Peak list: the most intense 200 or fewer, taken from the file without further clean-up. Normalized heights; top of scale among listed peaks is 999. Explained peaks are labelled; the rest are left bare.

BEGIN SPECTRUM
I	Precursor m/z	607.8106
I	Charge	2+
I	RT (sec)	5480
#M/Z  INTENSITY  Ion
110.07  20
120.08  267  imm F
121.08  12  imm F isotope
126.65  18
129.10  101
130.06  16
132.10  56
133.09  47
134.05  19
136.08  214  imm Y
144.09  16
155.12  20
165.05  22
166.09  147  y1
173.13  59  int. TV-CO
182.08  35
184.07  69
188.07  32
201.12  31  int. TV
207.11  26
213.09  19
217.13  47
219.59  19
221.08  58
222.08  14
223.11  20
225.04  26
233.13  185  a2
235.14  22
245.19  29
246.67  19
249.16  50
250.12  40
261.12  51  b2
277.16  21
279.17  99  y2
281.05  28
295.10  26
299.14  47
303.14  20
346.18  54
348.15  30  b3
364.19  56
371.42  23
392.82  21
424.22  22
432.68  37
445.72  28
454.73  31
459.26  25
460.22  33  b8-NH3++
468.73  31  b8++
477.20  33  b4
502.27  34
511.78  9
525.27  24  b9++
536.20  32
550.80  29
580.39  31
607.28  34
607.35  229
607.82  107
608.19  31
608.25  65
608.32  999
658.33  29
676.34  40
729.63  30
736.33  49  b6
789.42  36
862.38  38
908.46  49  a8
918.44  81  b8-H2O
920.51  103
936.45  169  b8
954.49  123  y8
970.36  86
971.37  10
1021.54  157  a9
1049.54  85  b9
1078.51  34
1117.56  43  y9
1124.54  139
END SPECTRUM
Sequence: PYSEKMTVLF - firm, 99%
Elemental formula: C57H87N11O16S; Precursor mass error: +1.1 ppm; Explained intensity: 36%; Bonds covered: 7 of 9; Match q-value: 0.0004; Source protein: Structural maintenance of chromosomes protein 5 (SMC5, Q8IY18); Measured neutral mass: 1213.607 Da; Stretches of unproven order: K5-M6, T7-V8

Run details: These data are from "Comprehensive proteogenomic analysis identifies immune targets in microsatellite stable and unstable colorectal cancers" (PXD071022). In terms of species, the sample is from Homo sapiens. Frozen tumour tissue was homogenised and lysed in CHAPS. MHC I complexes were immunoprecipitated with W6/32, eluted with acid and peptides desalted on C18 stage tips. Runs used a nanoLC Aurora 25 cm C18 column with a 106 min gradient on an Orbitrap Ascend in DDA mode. Recorded for this sample: material: primary tumor tissue (large intestine); clinical group: colorectal adenocarcinoma; extract: HLA class I peptides (W6/32 immunoprecipitation). The peptides were analyzed without enzymatic digestion. These spectra were measured on Orbitrap Ascend.